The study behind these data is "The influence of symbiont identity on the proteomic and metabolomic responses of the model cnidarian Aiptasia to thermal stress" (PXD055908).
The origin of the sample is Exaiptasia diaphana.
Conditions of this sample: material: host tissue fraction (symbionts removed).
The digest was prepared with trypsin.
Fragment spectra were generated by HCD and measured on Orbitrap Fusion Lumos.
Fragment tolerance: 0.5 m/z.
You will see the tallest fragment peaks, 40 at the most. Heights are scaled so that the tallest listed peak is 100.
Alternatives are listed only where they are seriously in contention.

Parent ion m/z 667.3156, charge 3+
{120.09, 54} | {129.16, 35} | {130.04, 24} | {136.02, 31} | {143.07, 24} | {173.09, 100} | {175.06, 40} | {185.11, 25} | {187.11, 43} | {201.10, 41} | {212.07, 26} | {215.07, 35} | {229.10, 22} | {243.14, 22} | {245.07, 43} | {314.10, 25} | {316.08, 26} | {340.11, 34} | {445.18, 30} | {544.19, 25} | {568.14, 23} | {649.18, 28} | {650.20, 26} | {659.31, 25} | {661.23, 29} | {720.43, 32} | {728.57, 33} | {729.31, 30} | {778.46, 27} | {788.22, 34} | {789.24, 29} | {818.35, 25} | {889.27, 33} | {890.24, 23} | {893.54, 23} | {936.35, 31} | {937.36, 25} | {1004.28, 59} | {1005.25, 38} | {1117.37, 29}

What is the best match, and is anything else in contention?
SIDEVPNQLDNNNWWR
Confidence: 99%

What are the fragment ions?
173.09 -> a2, 1004.28 -> y7, 201.10 -> b2, 175.06 -> y1, 1005.25 -> y7 13C, 889.27 -> y6, 728.57 -> y11++, 445.18 -> b4, 661.23 -> y4, 1117.37 -> y8, 778.46 -> y12++, 316.08 -> b3, 544.19 -> b5, 890.24 -> y6 13C

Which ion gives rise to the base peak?
Assignment for m/z 173.09: a2, i.e. the first 2 residues (SI), charge 1+, minus CO.

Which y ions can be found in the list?
y1, y4, y6, y7, y8, y11 and y12.

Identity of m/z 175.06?
m/z 175.06 is y1: the last residue (R), charge 1+.

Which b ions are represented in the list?
b2, b3, b4 and b5.